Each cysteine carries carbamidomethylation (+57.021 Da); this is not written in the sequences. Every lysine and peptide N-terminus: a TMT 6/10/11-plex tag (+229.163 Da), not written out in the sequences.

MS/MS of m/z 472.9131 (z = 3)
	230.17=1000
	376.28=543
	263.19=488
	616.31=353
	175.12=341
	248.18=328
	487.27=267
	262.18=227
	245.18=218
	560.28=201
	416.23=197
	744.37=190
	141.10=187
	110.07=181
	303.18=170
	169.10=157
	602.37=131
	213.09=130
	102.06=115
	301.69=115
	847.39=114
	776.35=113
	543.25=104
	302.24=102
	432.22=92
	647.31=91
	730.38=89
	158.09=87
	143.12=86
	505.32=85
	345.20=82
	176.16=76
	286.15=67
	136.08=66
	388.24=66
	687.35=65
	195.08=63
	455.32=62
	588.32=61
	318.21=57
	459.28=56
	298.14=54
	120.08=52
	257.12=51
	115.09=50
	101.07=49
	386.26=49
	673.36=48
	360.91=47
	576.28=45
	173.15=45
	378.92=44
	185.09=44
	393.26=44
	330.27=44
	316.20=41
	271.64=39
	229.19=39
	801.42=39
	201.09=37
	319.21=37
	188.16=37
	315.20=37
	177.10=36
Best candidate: DAAEAGLQEQR
P(correct): 0.99
Not ruled out: -
Monoisotopic mass: 1415.7208 Da | Mass error: -2.3 ppm | Explained intensity: 46% | Backbone bonds with an ion: 10 of 10 | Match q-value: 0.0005 | Protein's organism: Mus musculus | Residues whose order the peaks leave open: none
Explained peaks:
101.07 Q immonium
102.06 E immonium
158.09 y1-NH3+
175.12 y1+
230.17 intact tag
271.64 y4-H2O++
286.15 y2-NH3+
303.18 y2+
345.20 b1+
388.24 a2+
416.23 b2+
432.22 y3+
459.28 a3+
487.27 b3+
543.25 y4-NH3+
560.28 y4+
588.32 a4+
616.31 b4+
673.36 y5+
687.35 b5+
730.38 y6+
744.37 b6+
801.42 y7+

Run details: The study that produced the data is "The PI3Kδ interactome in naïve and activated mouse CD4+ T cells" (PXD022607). The biological source of the sample is Mus musculus. Sample conditions: material: CD4+ T cell blasts; extract: streptavidin affinity purification; mixed: p110δ-AviTag vs control pull-down, unstimulated vs TCR-stimulated. The digesting enzyme was trypsin. The spectra come from Q Exactive Plus, and fragmentation was by HCD.